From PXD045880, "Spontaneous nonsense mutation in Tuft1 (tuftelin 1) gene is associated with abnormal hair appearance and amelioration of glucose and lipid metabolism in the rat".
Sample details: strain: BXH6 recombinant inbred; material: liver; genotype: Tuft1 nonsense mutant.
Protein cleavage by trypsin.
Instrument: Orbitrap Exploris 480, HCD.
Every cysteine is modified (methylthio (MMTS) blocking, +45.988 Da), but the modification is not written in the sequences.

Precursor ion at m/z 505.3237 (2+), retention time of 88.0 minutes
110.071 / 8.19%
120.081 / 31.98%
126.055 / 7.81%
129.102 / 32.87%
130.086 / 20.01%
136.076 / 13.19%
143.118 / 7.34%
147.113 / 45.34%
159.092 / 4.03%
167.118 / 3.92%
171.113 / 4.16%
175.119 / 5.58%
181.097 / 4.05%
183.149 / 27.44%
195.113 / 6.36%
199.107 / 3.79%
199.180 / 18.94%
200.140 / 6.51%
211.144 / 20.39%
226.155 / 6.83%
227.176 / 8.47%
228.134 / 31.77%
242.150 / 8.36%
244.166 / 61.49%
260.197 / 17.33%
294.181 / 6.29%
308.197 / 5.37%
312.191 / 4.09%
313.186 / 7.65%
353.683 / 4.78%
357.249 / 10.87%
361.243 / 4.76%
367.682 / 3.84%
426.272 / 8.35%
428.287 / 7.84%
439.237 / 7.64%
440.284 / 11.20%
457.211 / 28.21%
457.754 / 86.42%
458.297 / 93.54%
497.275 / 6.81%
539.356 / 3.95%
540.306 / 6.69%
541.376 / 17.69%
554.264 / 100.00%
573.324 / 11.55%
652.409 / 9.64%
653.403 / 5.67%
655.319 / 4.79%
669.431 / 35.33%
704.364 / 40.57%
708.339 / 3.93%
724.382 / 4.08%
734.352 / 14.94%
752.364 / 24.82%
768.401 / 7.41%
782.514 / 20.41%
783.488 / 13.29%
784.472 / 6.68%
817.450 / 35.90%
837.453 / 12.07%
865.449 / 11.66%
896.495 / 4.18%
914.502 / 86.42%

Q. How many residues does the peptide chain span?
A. Length: 10 residues.

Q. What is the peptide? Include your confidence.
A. {"GGLLQLALPK": 0.99}

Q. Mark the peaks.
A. 129.102 -> y1-H2O, 130.086 -> y1-NH3, 147.113 -> y1, 200.140 -> a3, 226.155 -> y2-H2O, 228.134 -> b3, 244.166 -> y2, 313.186 -> int QLA, 357.249 -> y3, 426.272 -> int LQLA, 428.287 -> y4, 541.376 -> y5, 652.409 -> y6-NH3, 653.403 -> b7, 669.431 -> y6, 782.514 -> y7